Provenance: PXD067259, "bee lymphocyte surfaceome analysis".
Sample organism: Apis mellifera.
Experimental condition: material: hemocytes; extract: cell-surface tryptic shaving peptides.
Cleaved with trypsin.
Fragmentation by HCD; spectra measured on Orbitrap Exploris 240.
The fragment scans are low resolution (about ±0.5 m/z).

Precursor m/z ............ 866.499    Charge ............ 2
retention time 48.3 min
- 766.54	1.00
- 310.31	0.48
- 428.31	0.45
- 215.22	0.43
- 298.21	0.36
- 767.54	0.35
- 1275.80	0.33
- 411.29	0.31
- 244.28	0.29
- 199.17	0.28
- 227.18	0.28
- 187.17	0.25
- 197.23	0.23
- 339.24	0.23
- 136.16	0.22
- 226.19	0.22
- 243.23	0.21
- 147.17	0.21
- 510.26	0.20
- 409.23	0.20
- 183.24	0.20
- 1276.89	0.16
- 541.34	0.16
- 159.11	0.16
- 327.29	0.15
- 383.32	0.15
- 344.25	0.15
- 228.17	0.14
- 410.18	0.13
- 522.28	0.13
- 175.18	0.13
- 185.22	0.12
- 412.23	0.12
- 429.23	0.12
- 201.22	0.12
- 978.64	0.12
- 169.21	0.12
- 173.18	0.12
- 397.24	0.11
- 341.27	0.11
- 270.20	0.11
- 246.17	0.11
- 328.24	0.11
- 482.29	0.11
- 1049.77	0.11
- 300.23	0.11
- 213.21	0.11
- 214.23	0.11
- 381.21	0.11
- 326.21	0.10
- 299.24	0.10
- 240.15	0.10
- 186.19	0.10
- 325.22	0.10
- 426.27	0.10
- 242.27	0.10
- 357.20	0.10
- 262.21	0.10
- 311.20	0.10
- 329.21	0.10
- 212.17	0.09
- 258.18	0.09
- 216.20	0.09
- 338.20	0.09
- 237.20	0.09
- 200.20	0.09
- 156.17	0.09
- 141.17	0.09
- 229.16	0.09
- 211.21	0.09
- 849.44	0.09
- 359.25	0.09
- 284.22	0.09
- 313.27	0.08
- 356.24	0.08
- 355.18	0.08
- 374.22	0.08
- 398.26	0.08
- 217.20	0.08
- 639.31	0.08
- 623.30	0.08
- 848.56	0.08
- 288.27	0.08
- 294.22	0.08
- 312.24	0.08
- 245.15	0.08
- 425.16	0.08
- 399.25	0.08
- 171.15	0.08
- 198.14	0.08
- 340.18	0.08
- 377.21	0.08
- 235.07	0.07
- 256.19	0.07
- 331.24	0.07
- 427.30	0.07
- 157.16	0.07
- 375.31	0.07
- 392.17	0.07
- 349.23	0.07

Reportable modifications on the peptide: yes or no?
No, nothing to report.

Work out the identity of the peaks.
147.17 y1, 187.17 a2, 197.23 b2-H2O, 215.22 b2, 226.19 y2-H2O, 227.18 y2-NH3, 244.28 y2, 300.23 a3, 310.31 b3-H2O, 313.27 y3-H2O, 328.24 b3, 331.24 y3, 411.29 y4-NH3, 428.31 y4, 429.23 y4 M+1, 541.34 y5, 766.54 y7, 767.54 y7 M+1, 848.56 y8-NH3, 849.44 b8-H2O, 978.64 y9, 1049.77 y10, 1275.80 y12, 1276.89 y12 M+1

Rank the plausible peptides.
* LTIEPEALVPQLPSPK (prob. 99%)

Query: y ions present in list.
y1, y2, y3, y4, y5, y7, y9, y10 and y12.

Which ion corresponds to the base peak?
The peak at m/z 766.54 is y7: the last 7 residues (PQLPSPK), charge 1+.

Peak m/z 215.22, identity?
mz=215.22; ion=b2; description=the first 2 residues (LT), charge 1+

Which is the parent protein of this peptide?
Ribosome biogenesis protein BOP1 homolog (LOC551531, A0A7M7MQ21), residues 520 to 535.